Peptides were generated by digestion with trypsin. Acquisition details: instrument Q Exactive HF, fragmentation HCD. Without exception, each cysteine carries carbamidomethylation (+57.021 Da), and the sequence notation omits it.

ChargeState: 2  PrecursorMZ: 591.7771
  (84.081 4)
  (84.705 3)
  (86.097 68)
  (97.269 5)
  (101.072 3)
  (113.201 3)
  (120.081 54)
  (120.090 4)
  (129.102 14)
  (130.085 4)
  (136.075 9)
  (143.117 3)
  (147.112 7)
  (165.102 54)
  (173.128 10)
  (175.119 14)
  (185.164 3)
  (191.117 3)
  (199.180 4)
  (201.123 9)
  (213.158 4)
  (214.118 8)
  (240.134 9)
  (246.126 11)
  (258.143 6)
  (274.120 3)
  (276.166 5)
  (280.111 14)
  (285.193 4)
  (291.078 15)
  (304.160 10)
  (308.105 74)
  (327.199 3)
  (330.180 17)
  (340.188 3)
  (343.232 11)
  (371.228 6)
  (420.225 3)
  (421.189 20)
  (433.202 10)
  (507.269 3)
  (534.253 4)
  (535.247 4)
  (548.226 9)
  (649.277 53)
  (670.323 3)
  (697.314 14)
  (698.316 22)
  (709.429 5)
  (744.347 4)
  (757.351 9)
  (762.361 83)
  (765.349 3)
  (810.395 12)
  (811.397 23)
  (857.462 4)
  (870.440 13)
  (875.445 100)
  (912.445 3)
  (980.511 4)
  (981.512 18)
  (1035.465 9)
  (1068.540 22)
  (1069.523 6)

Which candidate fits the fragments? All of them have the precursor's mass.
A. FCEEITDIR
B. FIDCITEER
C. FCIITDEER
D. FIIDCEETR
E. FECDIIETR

Which one? C, FCIITDEER.

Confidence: very strong
Marked peaks: 86.10 [immonium L/I] | 120.08 [immonium F] | 175.12 [y(1)+] | 246.13 [int CI-CO] | 274.12 [int CI] | 280.11 [a(2)+] | 304.16 [y(2)+] | 308.11 [b(2)+] | 421.19 [b(3)+] | 433.20 [y(3)+] | 548.23 [y(4)+] | 649.28 [y(5)+] | 744.35 [y(6)-H2O+] | 762.36 [y(6)+] | 875.45 [y(7)+] | 1035.47 [y(8)+]
Probably co-isolated: ISGLIYEETR/2 at m/z 590.81, with 201.12 [b(2)+] | 258.14 [b(3)+] | 276.17 [y(2)+] | 371.23 [b(4)+] | 534.25 [y(4)+] | 697.31 [y(5)+] | 810.40 [y(6)+]